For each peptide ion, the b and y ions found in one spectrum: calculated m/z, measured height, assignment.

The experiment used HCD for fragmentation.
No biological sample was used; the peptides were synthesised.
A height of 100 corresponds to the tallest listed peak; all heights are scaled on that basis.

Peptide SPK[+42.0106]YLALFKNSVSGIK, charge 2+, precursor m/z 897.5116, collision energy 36
147.113 19 y1
185.092 3 b2
317.218 10 y3
355.198 100 b3
404.250 25 y4
503.319 4 y5
518.261 28 b4
590.351 11 y6
631.345 10 b5
702.382 13 b6
704.394 20 y7
805.469 4 y14(2+)
815.466 10 b7
832.489 16 y8
853.996 3 y15(2+)
979.557 25 y9
1092.641 17 y10
1163.678 31 y11
1276.762 22 y12
1439.826 12 y13
1609.931 4 y14

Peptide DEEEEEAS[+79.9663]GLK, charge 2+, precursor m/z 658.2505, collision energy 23
147.113 18 y1
245.077 100 b2
317.218 9 y3
374.119 55 b3
484.217 21 y4
503.162 30 b4
536.216 29 y9(2+)
555.254 24 y5
632.205 15 b5
684.296 28 y6
761.247 8 b6
813.339 53 y7
832.284 7 b7
942.382 59 y8
1071.424 71 y9

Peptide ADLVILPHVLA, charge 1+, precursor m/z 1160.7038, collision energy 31
300.155 35 b3
399.224 64 b4
439.266 16 y4
512.308 46 b5
536.319 100 y5
625.392 15 b6
649.403 17 y6
859.504 21 b8
958.572 26 b9
974.640 4 y9
1071.656 9 b10

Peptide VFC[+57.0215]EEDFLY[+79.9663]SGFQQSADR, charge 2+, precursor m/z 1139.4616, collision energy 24
175.119 12 y1
361.183 10 y3
448.215 32 y4
576.274 14 y5
665.260 10 b5
704.332 33 y6
780.287 25 b6
851.401 9 y7
908.422 34 y8
927.355 25 b7
995.454 100 y9
1016.393 42 y16(2+)
1040.439 27 b8
1238.484 83 y10
1283.469 15 b9
1351.568 47 y11
1498.636 13 y12

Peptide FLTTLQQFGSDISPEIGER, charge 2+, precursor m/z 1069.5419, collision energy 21
175.119 10 y1
261.160 5 b2
304.162 4 y2
361.183 57 y3
463.255 7 b4
474.267 13 y4
576.339 17 b5
603.310 3 y5
700.362 100 y6
704.398 19 b6
781.876 5 y14(2+)
787.394 86 y7
832.456 23 b7
838.418 4 y15(2+)
888.942 10 y16(2+)
900.479 16 y8
939.466 17 y17(2+)
979.525 25 b8
1015.505 17 y9
1036.546 9 b9
1102.537 16 y10
1123.578 6 b10
1159.559 59 y11
1238.605 11 b11
1306.627 39 y12
1351.689 24 b12
1434.686 25 y13
1438.721 25 b13
1562.745 24 y14
1664.817 2 b15
1675.829 6 y15
1776.876 2 y16
1777.901 10 b16